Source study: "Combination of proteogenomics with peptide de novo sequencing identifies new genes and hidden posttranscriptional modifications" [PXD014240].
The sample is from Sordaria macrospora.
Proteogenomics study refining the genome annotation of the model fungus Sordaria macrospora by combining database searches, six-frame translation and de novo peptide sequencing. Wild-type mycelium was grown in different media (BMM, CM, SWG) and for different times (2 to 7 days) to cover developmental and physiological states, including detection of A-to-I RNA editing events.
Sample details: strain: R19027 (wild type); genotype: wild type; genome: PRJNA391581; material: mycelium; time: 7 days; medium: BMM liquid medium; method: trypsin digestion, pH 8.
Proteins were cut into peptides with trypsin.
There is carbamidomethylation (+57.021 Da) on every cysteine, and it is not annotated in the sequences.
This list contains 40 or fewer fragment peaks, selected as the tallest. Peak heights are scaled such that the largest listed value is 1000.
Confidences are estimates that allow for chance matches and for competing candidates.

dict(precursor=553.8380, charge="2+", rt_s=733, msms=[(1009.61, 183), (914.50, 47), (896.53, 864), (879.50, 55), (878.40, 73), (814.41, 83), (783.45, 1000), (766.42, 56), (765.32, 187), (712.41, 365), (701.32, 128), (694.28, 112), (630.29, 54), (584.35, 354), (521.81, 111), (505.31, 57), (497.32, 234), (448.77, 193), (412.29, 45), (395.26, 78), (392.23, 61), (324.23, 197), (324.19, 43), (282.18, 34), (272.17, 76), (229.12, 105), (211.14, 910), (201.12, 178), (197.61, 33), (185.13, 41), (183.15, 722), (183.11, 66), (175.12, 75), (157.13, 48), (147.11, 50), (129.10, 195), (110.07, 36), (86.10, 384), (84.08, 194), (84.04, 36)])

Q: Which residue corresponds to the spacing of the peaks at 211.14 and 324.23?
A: Gap: 113.09 | Match: leucine or isoleucine (L/I) | Residue mass: 113.08

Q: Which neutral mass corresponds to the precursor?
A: 1105.661 Da, which is the difference m/z − 1.00728 multiplied by 2.

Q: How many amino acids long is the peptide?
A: It contains 10 residues.

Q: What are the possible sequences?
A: PLIAQSPKPR - 99%

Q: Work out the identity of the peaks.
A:
- y_1, 175.12
- y_2, 272.17
- y_4, 497.32
- y_5, 584.35
- y_6, 712.41
- y_7, 783.45
- y_7++, 392.23
- y_8, 896.53
- y_8++, 448.77
- y_9, 1009.61
- y_9++, 505.31
- b_2, 211.14
- b_3, 324.23
- b_4, 395.26
- y_7-NH3, 766.42
- y_8-NH3, 879.50
- a_2, 183.15
- internal-IA-CO, 157.13
- internal-IA, 185.13
- Imm-Q-NH3, 84.04
- Imm-K-NH3, 84.08
- Imm-L/I, 86.10

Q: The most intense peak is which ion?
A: At m/z 783.45: y_7, corresponding to the last 7 residues (AQSPKPR), charge 1+.

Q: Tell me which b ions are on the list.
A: b2, b3 and b4.

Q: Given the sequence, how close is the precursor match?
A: The calculated value is m/z 553.8377, and the resulting error is +0.6 ppm.

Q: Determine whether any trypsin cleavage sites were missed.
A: The peptide contains none.